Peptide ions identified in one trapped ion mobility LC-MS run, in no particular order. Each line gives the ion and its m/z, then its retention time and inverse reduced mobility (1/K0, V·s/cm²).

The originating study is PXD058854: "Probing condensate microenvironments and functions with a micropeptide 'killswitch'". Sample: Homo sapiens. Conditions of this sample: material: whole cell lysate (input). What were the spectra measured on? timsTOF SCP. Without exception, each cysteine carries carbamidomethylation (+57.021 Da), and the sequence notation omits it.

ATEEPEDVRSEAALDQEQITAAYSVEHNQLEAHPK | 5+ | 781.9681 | 37.1 min | 0.993
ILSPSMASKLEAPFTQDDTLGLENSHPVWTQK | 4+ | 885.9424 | 48.9 min | 1.044
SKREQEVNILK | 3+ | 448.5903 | 16.1 min | 0.786
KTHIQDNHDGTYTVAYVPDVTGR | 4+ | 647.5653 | 28.6 min | 0.863
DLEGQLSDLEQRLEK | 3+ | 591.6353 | 48.1 min | 0.827
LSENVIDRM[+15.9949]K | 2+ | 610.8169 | 23.8 min | 0.937
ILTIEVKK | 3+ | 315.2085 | 24.0 min | 0.652
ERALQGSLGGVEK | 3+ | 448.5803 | 19.0 min | 0.759
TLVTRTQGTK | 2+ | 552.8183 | 11.3 min | 0.894
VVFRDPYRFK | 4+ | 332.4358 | 26.9 min | 0.661
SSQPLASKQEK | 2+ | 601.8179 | 10.8 min | 0.921
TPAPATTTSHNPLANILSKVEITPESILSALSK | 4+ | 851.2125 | 63.3 min | 0.911
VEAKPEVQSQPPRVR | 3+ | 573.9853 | 15.4 min | 0.879
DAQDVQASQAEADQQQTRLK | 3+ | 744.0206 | 17.4 min | 0.924
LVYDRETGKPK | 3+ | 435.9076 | 12.0 min | 0.766
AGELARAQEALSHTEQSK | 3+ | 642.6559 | 25.4 min | 0.924
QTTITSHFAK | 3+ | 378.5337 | 17.0 min | 0.697
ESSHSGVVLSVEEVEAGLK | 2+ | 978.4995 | 42.2 min | 1.170
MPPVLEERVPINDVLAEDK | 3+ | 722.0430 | 45.2 min | 0.887
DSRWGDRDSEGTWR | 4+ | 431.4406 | 18.7 min | 0.751
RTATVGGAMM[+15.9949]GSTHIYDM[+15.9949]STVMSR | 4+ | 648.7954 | 38.3 min | 0.919
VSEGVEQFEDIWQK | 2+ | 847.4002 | 44.3 min | 1.066
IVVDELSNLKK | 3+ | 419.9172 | 30.2 min | 0.732
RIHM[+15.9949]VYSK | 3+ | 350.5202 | 13.5 min | 0.713
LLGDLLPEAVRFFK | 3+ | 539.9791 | 59.8 min | 0.825
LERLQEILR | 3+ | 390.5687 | 30.5 min | 0.724
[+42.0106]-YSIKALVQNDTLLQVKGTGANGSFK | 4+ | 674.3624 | 51.1 min | 0.971
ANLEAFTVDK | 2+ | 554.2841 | 30.4 min | 0.845
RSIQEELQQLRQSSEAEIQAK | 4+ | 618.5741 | 40.4 min | 0.867
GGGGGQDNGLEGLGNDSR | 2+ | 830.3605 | 20.9 min | 1.017
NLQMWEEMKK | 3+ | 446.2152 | 30.1 min | 0.730
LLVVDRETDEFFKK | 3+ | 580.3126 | 36.1 min | 0.836
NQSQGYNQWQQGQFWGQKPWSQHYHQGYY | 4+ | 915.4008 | 39.3 min | 1.032
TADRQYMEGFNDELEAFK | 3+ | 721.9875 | 41.8 min | 0.870
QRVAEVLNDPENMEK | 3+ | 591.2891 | 25.9 min | 0.806
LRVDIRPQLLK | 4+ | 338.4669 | 33.7 min | 0.678
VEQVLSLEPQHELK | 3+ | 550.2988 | 32.6 min | 0.869
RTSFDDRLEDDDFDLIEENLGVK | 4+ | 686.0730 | 48.9 min | 0.894
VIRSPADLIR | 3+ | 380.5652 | 31.8 min | 0.732
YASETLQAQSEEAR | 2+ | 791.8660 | 17.4 min | 1.006
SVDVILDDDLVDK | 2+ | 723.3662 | 41.8 min | 1.006
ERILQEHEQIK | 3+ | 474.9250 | 15.3 min | 0.764
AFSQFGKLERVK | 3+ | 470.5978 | 25.4 min | 0.774
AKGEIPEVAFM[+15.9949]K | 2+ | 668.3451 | 34.3 min | 0.958
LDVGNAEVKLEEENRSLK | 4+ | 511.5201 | 30.6 min | 0.784
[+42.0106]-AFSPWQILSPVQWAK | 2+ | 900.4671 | 64.3 min | 1.141
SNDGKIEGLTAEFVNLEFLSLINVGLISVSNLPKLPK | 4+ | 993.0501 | 64.8 min | 1.235
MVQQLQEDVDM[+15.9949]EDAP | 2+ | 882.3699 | 32.0 min | 1.110
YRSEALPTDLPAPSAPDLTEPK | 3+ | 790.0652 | 39.3 min | 1.001
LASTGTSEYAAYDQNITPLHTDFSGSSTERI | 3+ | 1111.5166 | 41.3 min | 1.092
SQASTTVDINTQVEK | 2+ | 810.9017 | 22.8 min | 1.036
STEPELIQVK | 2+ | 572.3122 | 29.4 min | 0.875
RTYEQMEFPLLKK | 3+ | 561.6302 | 35.3 min | 0.827